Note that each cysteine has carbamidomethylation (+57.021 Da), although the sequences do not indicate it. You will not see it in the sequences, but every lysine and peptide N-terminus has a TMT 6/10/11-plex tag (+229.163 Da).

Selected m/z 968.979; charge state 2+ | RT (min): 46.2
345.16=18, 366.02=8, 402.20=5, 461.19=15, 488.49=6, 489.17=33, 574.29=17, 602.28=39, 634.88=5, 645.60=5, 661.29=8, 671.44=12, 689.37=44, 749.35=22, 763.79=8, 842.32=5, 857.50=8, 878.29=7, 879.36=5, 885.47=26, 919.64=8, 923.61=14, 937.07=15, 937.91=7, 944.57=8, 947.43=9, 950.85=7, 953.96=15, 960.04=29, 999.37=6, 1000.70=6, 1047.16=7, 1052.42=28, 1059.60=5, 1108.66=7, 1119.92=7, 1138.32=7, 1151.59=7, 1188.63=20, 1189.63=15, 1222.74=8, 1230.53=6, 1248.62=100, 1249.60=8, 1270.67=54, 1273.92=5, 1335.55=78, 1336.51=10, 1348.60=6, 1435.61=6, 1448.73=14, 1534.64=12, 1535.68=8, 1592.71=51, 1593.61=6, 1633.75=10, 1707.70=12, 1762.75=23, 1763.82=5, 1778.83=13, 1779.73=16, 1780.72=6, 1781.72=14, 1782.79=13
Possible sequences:
1) DGSISPVSSECSVVER [0.99]
Mods: only the fixed ones
Formula: C76[13C]4H134N21[15N]O31S
Calculated mass: 1935.9411 Da
Bond coverage: 14 of 15
Protein: Zinc finger and BTB domain-containing protein 44 (ZBTB44, Q8NCP5)
Residues: 157-172
Stretches of unproven order: none
Matched peaks:
749.35 → y6
878.29 → y7 +E
1052.42 → y9 +SS
1151.59 → y10 +V
1248.62 → y11 +P
1335.55 → y12 +S
1448.73 → y13 +I
1535.68 → y14 +S
1592.71 → y15 +G
345.16 → b1 +D
402.20 → b2 +G
489.17 → b3 +S
602.28 → b4 +I
689.37 → b5 +S
885.47 → b7 +PV
1059.60 → b9 +SS
1188.63 → b10 +E
1348.60 → b11 +C
1435.61 → b12 +S
1534.64 → b13 +V
1633.75 → b14 +V
1762.75 → b15 +E
947.43 → y8-H2O
1230.53 → y11-H2O
671.44 → b5-H2O
461.19 → a3
574.29 → a4
661.29 → a5
857.50 → a7
944.57 → a8
960.04 → p-H2O(2+)
879.36 → y7 isotope
1189.63 → b10 isotope
1249.60 → y11 isotope
1336.51 → y12 isotope
1593.61 → y15 isotope
1763.82 → b15 isotope

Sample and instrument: Source organism: Homo sapiens. The sample: run type: fraction series; strain: Jurkat; material: cells; health: T-cell acute lymphoblastic leukemia cell line; time: 4 hours; tmt channels: vehicle (DMSO) x3, ALV1 1 µM, ALV2 1 µM; fraction: 6. The protease here was trypsin. These are CID spectra acquired on Orbitrap Fusion Lumos. The fragment scans are low resolution (about ±0.5 m/z).